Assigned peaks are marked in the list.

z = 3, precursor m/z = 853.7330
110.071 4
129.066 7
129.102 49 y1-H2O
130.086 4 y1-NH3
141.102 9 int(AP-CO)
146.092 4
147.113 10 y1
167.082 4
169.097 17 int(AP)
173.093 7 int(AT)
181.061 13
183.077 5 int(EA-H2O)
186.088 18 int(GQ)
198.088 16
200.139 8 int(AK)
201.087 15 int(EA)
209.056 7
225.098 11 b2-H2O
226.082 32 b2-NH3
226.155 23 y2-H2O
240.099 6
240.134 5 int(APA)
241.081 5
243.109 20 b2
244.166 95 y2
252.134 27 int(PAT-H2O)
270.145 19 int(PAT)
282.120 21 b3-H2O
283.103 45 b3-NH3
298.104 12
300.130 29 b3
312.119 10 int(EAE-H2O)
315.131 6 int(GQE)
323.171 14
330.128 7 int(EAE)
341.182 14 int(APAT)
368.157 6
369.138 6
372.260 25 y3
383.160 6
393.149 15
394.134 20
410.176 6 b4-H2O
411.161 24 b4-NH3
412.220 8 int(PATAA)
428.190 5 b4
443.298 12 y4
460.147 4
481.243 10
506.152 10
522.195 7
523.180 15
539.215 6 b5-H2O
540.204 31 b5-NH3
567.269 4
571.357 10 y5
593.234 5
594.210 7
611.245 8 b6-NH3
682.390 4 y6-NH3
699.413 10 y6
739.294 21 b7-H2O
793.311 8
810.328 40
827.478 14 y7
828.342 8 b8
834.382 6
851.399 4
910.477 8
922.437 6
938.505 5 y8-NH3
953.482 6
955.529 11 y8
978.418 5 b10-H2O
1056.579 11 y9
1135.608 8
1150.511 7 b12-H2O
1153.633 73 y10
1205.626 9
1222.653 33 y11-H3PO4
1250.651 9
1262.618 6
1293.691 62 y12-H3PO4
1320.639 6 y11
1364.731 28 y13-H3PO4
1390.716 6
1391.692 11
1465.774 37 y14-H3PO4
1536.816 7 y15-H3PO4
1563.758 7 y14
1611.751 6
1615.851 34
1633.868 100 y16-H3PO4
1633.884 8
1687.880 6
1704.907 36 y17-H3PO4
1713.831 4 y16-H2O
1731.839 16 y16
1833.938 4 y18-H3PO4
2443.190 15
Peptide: QNGQEAEAPATAAS[Phospho]PTQQQQAKPK
Confidence: 0.99
Theoretical neutral mass: 2558.1762 Da
Precursor error: +0.4 ppm
Explained intensity: 74%
Bond coverage: 16 of 23
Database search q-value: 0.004
Protein match: SFRICE_004647 (LOC118263282, A0A2H1WRS1)
Position in protein: 232-255
Species: Spodoptera frugiperda
Measured neutral mass: 2558.177 Da

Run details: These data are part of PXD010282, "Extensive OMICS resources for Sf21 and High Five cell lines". Species listed for the study: Spodoptera frugiperda and Trichoplusia ni. The sample: strain: Sf21; material: cells; extract: tryptic peptides, high pH reversed-phase prefractionated; method: MaxQuant Andromeda peak list, HCD FTMS. Protease: trypsin. Multiply charged fragments may be listed at their singly charged m/z, since the data were charge-deconvoluted.